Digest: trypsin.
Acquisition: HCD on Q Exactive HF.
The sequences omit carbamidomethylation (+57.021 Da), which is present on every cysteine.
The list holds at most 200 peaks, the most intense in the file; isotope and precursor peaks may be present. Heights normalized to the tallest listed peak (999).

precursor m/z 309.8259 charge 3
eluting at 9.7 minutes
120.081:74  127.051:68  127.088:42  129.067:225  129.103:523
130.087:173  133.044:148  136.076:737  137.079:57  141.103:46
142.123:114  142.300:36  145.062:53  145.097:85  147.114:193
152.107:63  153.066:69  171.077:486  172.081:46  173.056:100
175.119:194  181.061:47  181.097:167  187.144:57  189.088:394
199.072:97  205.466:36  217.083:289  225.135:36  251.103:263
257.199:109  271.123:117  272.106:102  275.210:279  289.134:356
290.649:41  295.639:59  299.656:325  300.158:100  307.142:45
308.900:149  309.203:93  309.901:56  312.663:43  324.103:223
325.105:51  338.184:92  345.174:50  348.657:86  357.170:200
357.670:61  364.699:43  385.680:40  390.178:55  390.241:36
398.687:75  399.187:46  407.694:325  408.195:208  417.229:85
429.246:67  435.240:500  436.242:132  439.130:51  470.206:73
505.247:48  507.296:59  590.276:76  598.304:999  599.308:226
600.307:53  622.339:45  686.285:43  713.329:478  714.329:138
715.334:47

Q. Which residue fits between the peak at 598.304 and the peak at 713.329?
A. The difference is 115.025, which corresponds to aspartate (D), residue mass 115.027.

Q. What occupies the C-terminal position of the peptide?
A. Lysine (K).

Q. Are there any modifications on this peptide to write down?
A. No, none to report.

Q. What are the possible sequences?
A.
- LTDYCKK | 0.99

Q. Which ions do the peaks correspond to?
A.
- y1-H2O, 129.103
- y1-NH3, 130.087
- Imm-C(cam), 133.044
- Imm-Y, 136.076
- Imm-Y+i, 137.079
- y1, 147.114
- a2, 187.144
- int TD-CO, 189.088
- int TD-H2O, 199.072
- int TD, 217.083
- y2-H2O, 257.199
- y2, 275.210
- int CK, 289.134
- y4(2+), 299.656
- y4(2+)+i, 300.158
- int YC, 324.103
- int YC+i, 325.105
- y5-NH3(2+), 348.657
- y5(2+), 357.170
- y5(2+)+i, 357.670
- y6-H2O(2+), 398.687
- y6-H2O(2+)+i, 399.187
- y6(2+), 407.694
- y6(2+)+i, 408.195
- y3-H2O, 417.229
- y3, 435.240
- y3+i, 436.242
- int DYC, 439.130
- y4, 598.304
- y4+i, 599.308
- y4+2i, 600.307
- y5, 713.329
- y5+i, 714.329
- y5+2i, 715.334

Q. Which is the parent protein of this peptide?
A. Leucine-rich PPR motif-containing protein, mitochondrial (LRPPRC, P42704), residues 390 to 396.

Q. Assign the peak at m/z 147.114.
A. The ion y1 gives the peak at m/z 147.114; it corresponds to the last residue (K), charge 1+.